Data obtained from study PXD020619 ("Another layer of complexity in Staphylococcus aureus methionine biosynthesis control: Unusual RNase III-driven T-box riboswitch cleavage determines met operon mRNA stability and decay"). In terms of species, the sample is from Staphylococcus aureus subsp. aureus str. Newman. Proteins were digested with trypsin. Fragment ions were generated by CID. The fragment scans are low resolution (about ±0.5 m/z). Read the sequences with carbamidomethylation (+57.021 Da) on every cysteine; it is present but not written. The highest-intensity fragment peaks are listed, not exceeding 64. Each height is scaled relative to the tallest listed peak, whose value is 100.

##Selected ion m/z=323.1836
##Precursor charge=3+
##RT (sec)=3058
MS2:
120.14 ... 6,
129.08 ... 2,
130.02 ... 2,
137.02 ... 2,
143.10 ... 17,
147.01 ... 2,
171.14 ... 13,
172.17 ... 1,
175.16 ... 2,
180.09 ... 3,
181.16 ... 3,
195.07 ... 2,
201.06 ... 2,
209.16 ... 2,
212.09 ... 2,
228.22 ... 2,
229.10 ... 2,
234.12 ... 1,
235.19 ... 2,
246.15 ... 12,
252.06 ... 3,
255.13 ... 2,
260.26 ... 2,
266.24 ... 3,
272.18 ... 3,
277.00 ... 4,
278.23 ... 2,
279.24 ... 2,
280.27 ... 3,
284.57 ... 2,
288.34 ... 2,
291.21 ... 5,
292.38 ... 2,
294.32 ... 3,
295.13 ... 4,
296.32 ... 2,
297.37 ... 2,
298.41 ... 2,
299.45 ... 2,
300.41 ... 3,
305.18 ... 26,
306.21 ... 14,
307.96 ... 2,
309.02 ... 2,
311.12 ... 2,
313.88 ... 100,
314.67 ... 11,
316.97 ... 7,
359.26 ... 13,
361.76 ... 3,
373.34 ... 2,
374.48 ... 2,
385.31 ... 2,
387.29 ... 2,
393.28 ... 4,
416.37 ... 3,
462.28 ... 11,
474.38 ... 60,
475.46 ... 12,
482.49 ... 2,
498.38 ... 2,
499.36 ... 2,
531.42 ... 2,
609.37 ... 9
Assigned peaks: 175.16 y1; 246.15 y2; 359.26 y3; 462.28 b4; 609.37 b5; 305.18 b5(2+); 361.76 b6(2+); 229.10 y2-17; 120.14 imm F
Best candidate: KGEFFIAR, probability 95%
Precursor error: +0.3 ppm; Intensity explained: 20%; Cleavages seen: 4 of 7; Measured neutral mass: 966.529 Da